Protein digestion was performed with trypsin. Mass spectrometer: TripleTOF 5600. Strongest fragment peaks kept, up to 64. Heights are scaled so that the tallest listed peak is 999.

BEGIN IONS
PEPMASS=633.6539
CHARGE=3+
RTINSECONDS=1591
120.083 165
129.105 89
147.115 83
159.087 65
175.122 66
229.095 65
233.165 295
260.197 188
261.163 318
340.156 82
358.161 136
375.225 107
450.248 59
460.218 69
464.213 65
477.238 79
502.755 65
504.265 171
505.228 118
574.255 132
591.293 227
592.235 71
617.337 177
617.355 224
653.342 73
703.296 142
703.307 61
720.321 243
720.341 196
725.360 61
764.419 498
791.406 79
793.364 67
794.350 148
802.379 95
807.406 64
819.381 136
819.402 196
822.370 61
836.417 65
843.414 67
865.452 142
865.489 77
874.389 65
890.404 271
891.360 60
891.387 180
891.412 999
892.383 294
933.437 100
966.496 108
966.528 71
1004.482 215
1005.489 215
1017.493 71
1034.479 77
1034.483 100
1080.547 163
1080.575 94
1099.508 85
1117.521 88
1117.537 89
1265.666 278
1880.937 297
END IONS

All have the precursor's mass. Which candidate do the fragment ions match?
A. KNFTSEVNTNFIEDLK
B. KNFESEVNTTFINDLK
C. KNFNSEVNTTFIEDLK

Answer: C
Matched b and y ions: 6 for A, 3 for B and 14 for C.

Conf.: high, 99%
Fragment annotation:
120.083,imm(F)
147.115,y1
260.197,y2
358.161,int(IED)
375.225,y3
464.213,int(NTTF)
504.265,b4
505.228,int(FIED)
574.255,b5-NH3
591.293,b5
617.355,y5
703.307,b6-NH3
720.341,b6
764.419,y6
791.406,a7
802.379,b7-NH3
819.402,b7
865.452,y7
933.437,b8
966.528,y8
1034.483,b9
1080.547,y9
1117.521,b10-H2O